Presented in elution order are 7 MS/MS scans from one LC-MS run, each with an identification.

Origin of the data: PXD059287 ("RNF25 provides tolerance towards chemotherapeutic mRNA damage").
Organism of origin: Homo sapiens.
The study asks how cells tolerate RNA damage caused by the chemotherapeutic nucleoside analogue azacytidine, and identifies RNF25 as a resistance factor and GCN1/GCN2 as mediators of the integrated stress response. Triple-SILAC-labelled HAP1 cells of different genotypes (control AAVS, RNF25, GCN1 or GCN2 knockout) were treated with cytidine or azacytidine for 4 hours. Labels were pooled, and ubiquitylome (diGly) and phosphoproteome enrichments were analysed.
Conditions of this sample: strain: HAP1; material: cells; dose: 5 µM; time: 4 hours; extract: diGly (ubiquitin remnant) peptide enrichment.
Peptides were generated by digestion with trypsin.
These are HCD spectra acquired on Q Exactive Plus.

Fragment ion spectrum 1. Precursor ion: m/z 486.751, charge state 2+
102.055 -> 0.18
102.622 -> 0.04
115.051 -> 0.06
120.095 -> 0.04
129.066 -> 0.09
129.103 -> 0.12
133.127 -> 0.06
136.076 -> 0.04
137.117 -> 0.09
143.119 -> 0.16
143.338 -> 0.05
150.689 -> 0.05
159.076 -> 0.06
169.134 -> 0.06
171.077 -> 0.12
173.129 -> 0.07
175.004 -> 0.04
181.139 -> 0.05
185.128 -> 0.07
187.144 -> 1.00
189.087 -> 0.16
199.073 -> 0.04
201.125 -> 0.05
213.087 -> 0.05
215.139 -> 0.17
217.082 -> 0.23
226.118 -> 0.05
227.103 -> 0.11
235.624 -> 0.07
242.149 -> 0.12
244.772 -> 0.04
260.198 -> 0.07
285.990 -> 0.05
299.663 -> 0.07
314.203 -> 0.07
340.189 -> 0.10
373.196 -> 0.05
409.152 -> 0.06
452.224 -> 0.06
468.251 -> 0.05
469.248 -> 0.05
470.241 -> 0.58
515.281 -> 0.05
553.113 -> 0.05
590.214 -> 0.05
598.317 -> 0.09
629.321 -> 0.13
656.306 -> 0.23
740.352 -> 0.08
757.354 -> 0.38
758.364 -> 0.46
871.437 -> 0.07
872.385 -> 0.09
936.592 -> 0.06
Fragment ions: 314.203 y2 +YK[Label:2H(4)], 515.281 y4 +NS, 629.321 y5 +N, 758.364 y6 +E, 215.139 b2 +TL, 133.127 y1-H2O, 740.352 y6-H2O, 187.144 a2, 102.055 imm E, 136.076 imm Y
Likeliest peptide: TLENNSYK[Label:2H(4)]
Confidence: 99%
Elemental formula: C41H61[2H]4N11O16 | Bond coverage: 4 of 7 | Species: Homo sapiens | Neutral mass: 971.487 Da

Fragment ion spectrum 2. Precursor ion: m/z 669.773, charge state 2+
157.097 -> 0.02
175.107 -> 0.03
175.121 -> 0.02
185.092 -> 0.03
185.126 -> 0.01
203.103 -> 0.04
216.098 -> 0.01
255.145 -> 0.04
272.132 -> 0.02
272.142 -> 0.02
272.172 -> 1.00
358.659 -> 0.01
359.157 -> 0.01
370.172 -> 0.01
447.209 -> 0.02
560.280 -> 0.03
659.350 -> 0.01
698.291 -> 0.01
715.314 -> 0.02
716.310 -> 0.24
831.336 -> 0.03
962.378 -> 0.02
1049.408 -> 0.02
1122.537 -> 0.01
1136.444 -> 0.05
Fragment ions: 185.126 y1 +R[Label:13C(6)15N(4)], 447.209 y3 +MM, 716.310 y6 +PGD, 358.659 y6 2+, 831.336 y7 +D, 962.378 y8 +M, 1049.408 y9 +S, 1136.444 y10 +S, 203.103 b2 +TT, 185.092 b2-H2O, 359.157 b4-H2O, 175.107 a2
Likeliest peptide: TTSSMDPGDMMR[Label:13C(6)15N(4)]
Confidence: 99%
Elemental formula: C44[13C]6H85N11[15N]4O21S3 | Bond coverage: 7 of 11 | Species: Homo sapiens | Neutral mass: 1337.531 Da

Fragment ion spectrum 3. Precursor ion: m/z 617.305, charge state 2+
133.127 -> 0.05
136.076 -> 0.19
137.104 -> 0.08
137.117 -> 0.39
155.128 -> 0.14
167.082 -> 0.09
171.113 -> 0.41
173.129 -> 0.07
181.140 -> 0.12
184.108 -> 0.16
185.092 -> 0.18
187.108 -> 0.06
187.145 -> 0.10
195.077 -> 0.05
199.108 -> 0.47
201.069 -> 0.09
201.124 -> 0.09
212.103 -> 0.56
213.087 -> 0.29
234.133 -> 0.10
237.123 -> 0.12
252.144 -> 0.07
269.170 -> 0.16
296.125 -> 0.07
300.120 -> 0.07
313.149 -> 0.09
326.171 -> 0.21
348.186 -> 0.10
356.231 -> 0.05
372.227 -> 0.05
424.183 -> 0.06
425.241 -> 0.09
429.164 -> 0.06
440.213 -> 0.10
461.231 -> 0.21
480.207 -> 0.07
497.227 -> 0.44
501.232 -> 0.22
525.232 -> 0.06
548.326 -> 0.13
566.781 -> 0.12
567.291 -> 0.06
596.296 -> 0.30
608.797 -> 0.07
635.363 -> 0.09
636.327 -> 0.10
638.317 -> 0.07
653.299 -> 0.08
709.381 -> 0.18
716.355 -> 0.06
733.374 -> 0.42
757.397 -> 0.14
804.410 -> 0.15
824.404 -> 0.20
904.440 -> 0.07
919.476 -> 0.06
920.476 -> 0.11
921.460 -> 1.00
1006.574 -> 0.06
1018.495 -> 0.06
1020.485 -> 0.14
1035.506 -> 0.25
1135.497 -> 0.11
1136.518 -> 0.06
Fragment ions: 155.128 y1 +K[+8.0142], 269.170 y2 +N, 497.227 y3 +C[+125.0477], 596.296 y4 +V, 709.381 y5 +I, 824.404 y6 +D, 921.460 y7 +P, 461.231 y7 2+, 1035.506 y8 +N, 566.781 y9 2+ +P, 199.108 b2 +TP, 313.149 b3 +N, 525.232 b5 +PD, 638.317 b6 +I, 137.117 y1-H2O, 252.144 y2-NH3, 904.440 y7-NH3, 296.125 b3-NH3, 171.113 a2, 608.797 precursor-NH3 2+, 184.108 int PN-CO, 185.092 int PD-CO, 212.103 int PN, 213.087 int PD, 326.171 int PDI, 424.183 int PNPD, 425.241 int PDIV, 440.213 int NPDI, 653.299 int PDIVC[+125.0477]
Likeliest peptide: TPNPDIVC[+125.0477]NK[+8.0142]
Confidence: 90%
Species: Homo sapiens | Neutral mass: 1232.595 Da

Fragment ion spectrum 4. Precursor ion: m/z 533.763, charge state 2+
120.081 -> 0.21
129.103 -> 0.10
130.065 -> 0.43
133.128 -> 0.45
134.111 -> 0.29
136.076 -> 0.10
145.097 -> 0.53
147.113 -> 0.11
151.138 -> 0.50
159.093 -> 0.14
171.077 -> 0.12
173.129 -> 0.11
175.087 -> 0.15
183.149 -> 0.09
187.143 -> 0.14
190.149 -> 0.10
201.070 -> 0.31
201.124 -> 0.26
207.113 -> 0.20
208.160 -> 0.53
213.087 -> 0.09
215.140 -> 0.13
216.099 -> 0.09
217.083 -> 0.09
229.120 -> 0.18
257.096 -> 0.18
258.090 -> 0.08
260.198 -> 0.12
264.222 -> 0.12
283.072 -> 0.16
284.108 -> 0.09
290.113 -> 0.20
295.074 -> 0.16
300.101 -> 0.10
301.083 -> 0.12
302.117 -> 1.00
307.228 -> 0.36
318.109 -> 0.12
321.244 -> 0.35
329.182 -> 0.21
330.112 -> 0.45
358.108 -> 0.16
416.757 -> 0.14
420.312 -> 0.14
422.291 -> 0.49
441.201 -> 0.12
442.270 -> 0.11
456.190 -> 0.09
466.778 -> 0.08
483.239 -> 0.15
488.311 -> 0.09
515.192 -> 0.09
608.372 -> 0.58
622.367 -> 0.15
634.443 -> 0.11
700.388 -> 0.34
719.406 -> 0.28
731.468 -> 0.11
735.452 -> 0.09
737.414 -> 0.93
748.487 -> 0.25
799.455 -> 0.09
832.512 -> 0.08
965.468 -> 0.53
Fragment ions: 151.138 y1 +K[+4.0251], 264.222 y2 +L, 321.244 y3 +G, 422.291 y4 +T, 608.372 y5 +W, 737.414 y6 +E, 965.468 y7 +C[+125.0477], 483.239 y7 2+, 330.112 b2 +TC[+125.0477], 133.128 y1-H2O, 134.111 y1-NH3, 719.406 y6-H2O, 302.117 a2, 358.108 int C[+125.0477]E, 159.093 imm W
Likeliest peptide: TC[+125.0477]EWTGLK[+4.0251]
Confidence: 90%
Species: Homo sapiens | Neutral mass: 1065.511 Da

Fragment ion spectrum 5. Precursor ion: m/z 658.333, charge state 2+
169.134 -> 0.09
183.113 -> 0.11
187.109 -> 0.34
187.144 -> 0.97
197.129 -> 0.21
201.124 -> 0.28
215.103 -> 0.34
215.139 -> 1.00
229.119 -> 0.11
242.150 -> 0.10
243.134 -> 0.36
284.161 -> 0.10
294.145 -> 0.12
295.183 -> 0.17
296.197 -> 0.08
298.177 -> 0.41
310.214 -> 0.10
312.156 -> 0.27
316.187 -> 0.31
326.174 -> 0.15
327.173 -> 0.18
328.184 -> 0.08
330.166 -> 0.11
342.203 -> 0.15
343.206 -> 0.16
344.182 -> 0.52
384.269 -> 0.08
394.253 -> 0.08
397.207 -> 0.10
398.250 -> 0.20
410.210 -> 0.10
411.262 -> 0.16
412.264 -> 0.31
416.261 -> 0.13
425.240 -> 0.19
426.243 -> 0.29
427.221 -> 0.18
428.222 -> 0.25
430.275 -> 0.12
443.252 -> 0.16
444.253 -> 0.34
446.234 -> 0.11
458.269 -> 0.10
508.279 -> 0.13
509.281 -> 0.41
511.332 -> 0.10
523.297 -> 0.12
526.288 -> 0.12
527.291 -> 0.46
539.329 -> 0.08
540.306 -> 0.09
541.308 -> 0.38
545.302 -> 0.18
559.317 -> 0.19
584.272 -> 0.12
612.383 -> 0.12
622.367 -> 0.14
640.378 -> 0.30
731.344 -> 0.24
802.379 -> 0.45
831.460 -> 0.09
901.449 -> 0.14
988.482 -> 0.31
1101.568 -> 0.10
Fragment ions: 295.183 y2 +NR[Label:13C(6)], 410.210 y3 +D, 584.272 y5 +SS, 731.344 y6 +F, 802.379 y7 +A, 901.449 y8 +V, 988.482 y9 +S, 1101.568 y10 +L, 215.103 b2 +DV, 328.184 b3 +L, 397.207 b4-H2O, 187.109 a2
Likeliest peptide: DVLSVAFSSDNR[Label:13C(6)]
Confidence: 99%
Elemental formula: C49[13C]6H88N16O21 | Bond coverage: 8 of 11 | Species: Homo sapiens | Neutral mass: 1314.651 Da

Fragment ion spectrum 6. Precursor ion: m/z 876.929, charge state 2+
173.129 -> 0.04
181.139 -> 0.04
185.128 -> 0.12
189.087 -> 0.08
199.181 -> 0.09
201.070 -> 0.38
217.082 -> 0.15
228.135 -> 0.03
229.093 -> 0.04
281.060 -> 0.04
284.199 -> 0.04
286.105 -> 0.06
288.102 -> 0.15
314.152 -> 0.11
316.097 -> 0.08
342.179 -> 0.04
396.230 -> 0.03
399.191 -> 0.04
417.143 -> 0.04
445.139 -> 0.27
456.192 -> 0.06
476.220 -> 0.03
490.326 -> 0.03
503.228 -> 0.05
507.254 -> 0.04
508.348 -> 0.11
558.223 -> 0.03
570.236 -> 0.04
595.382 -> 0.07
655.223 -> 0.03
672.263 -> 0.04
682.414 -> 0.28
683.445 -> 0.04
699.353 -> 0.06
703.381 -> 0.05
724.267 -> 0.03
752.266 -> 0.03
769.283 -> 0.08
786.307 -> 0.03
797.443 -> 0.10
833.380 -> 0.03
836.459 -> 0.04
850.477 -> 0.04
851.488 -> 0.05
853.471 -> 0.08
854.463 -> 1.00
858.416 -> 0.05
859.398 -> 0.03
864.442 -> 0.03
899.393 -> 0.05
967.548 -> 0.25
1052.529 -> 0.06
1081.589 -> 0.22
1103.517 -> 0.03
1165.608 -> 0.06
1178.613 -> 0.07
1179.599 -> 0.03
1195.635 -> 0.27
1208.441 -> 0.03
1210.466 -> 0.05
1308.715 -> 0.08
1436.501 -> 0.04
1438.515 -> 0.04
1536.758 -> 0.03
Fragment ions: 185.128 y1 +R[+10.0083], 508.348 y4 +PLI, 595.382 y5 +S, 682.414 y6 +S, 797.443 y7 +D, 854.463 y8 +G, 967.548 y9 +I, 1081.589 y10 +N, 1195.635 y11 +N, 1308.715 y12 +L, 1536.758 y13 +C[+125.0477], 217.082 b2 +SE, 445.139 b3 +C[+125.0477], 558.223 b4 +L, 672.263 b5 +N, 786.307 b6 +N, 899.393 b7 +I, 836.459 y8-H2O, 1178.613 y11-NH3, 769.283 b6-NH3, 189.087 a2, 417.143 a3, 228.135 int LN, 229.093 int NN, 342.179 int LNN, 456.192 int C[+125.0477]LN, 570.236 int C[+125.0477]LNN
Likeliest peptide: SEC[+125.0477]LNNIGDSSPLIR[+10.0083]
Confidence: 90%
Species: Homo sapiens | Neutral mass: 1751.843 Da

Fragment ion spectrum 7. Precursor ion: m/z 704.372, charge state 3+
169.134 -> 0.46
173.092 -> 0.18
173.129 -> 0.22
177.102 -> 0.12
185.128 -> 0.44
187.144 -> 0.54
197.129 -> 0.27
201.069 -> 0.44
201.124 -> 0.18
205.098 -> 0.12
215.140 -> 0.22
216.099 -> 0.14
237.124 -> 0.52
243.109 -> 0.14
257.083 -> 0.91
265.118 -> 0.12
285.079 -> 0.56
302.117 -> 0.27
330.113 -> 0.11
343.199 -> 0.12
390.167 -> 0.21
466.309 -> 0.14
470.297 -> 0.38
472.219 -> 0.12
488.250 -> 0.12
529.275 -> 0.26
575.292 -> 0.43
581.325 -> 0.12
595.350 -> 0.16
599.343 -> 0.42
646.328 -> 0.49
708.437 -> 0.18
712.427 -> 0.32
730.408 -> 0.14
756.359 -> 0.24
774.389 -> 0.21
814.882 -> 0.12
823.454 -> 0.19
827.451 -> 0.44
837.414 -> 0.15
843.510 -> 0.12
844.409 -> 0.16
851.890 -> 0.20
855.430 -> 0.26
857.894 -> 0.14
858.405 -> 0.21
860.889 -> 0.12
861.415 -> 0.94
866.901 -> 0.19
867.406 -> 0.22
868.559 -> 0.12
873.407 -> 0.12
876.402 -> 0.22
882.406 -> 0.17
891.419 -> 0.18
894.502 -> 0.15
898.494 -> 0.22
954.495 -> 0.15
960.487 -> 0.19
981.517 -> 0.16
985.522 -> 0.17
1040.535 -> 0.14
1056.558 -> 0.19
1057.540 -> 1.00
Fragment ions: 575.292 y5, 646.328 y6 +A, 774.389 y7 +Q, 861.415 y8 +S, 960.487 y9 +V, 1057.540 y10 +P, 529.275 y10 2+, 173.092 b2 +TA, 756.359 b6, 855.430 b7 +V, 954.495 b8 +V, 837.414 b7-H2O
Likeliest peptide: TAIEC[+125.0477]LVVVPVSQASANQR selected as M+1
Confidence: 90%
Species: Homo sapiens | Neutral mass: 2110.094 Da (M+1 peak)